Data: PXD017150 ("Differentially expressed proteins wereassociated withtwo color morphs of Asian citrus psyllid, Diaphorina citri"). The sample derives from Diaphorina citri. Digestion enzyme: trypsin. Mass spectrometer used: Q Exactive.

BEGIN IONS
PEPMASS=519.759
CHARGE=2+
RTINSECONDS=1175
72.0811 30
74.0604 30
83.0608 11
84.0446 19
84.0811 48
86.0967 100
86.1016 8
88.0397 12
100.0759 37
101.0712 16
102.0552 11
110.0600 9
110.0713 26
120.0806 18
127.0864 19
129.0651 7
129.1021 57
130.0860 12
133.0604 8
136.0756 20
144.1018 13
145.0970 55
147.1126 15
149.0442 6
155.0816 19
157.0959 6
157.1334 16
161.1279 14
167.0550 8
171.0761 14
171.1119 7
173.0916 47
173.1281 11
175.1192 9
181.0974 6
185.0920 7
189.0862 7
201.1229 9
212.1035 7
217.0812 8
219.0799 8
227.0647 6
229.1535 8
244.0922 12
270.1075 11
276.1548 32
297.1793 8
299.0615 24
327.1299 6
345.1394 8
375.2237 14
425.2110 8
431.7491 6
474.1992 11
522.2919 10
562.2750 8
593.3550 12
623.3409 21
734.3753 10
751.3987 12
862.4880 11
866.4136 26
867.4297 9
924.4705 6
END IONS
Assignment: no reliable match